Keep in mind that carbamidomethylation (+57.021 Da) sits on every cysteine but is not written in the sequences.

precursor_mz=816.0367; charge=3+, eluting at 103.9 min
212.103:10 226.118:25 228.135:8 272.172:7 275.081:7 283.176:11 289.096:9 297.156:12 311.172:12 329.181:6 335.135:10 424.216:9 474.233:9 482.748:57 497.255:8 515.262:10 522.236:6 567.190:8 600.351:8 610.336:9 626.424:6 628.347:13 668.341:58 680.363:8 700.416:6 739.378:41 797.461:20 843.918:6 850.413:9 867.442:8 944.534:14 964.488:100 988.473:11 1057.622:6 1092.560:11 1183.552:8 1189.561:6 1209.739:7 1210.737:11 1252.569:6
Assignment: AGTVWINCYECGAPQAPFGGYK - 90%
Mods: only the fixed ones
Calculated mass: 2445.0882 Da
Precursor mass error: +0.0 ppm
Explained intensity: 77%
Bond coverage: 10 of 21
Ion assignments: 212.10 (b3-H2O+) | 226.12 (PQ internal) | 228.14 (IN internal) | 275.08 (NC internal) | 289.10 (CGA internal) | 297.16 (APQ internal) | 311.17 (b4-H2O+) | 329.18 (b4+) | 424.22 (y4+) | 474.23 (y9-NH3++) | 482.75 (y9++) | 497.26 (b5-H2O+) | 515.26 (b5+) | 522.24 (PFGGY internal) | 567.19 (NCYE internal) | 600.35 (a6+) | 610.34 (b6-H2O+) | 628.35 (b6+) | 668.34 (y6+) | 739.38 (y7+) | 850.41 (y8-NH3+) | 867.44 (y8+) | 964.49 (y9+) | 1092.56 (y11+) | 1252.57 (y12+)

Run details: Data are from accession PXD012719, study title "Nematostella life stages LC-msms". Sample organism: Nematostella vectensis. The enzyme used for digestion was trypsin. Run on Q Exactive, fragmented with HCD.